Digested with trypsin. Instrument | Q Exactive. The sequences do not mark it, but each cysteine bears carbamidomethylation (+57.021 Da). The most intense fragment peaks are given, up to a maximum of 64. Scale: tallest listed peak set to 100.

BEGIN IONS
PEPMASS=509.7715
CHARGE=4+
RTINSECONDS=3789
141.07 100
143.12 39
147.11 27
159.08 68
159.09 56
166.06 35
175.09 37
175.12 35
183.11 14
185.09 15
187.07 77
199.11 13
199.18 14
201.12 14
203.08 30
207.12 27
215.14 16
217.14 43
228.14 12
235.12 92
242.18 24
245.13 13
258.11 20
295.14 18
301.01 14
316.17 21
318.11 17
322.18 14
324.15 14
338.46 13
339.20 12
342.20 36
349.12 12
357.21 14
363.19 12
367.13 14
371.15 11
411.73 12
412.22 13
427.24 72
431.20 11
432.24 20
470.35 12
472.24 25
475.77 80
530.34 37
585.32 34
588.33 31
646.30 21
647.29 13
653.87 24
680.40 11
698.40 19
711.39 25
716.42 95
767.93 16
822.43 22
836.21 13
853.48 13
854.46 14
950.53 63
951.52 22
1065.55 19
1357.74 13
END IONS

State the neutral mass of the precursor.
With 1.00728 as the proton mass, (m/z − 1.00728) × 4 = 2035.057 Da.

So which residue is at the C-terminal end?
The residue is lysine (K).

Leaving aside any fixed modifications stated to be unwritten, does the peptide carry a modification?
No modifications to list.

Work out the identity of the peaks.
147.11 is y1 +K; 530.34 is y4 +LNR; 716.42 is y5 +W; 853.48 is y6 +H; 427.24 is y6^2; 950.53 is y7 +P; 475.77 is y7^2; 1065.55 is y8 +D; 653.87 is y10^2 +LK; 711.39 is y11^2 +D; 767.93 is y12^2 +L; 187.07 is b2 +AD; 258.11 is b3 +A; 588.33 is y9-H2O^2; 159.08 is a2; 175.09 is int. AM-CO; 203.08 is int. AM; 207.12 is int. PH-CO; 217.14 is int. ML-CO; 228.14 is int. LN; 235.12 is int. PH; 242.18 is int. LK; 245.13 is int. ML; 316.17 is int. AML; 318.11 is int. DAM; 342.20 is int. LLD; 357.21 is int. DLK; 431.20 is int. DAML; 472.24 is int. DLKD; 159.09 is imm(W)

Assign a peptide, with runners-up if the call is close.
#1 ADAMLLDLKDPHWLNRK (confidence 99%)

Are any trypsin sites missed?
2; cleavage was missed after K9 and R16.

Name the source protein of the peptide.
HEAT repeat domain-containing protein (NITMOv2_4495, A0A0K2GJ17), residues 101 to 117.